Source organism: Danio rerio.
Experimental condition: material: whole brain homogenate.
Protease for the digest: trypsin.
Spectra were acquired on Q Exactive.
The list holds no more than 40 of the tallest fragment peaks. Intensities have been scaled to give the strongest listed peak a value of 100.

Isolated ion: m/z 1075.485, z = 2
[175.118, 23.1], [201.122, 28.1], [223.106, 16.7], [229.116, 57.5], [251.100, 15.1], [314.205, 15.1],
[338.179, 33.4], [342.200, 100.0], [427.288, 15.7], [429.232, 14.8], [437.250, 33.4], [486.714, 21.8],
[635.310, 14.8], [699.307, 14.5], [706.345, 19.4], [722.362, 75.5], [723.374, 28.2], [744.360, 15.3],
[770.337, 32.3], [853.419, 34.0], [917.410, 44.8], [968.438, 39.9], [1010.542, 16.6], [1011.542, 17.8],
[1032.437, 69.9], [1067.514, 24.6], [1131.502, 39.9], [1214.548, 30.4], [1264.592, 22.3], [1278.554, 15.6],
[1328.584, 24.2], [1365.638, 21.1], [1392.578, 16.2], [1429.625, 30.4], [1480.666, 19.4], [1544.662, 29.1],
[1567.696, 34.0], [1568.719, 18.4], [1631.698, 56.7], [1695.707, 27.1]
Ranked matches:
* LDLLSDTNM(+15.99)VDFAM(+15.99)DVYR	0.90
PTMs: oxidation on M9 and oxidation on M14 | Calculated monoisotopic mass: 2148.9708 Da
Assigned peaks: 175.12 = y1; 338.18 = y2; 437.25 = y3; 699.31 = y5; 770.34 = y6; 917.41 = y7; 1032.44 = y8; 1131.50 = y9; 1278.55 = y10; 1392.58 = y11; 229.12 = b2; 342.20 = b3; 635.31 = y5-64; 706.35 = y6-64; 968.44 = y8-64; 1067.51 = y9-64; 1214.55 = y10-64; 1328.58 = y11-64; 1429.63 = y12-64; 1544.66 = y13-64; 201.12 = a2; 314.21 = a3; 429.23 = int. DLLS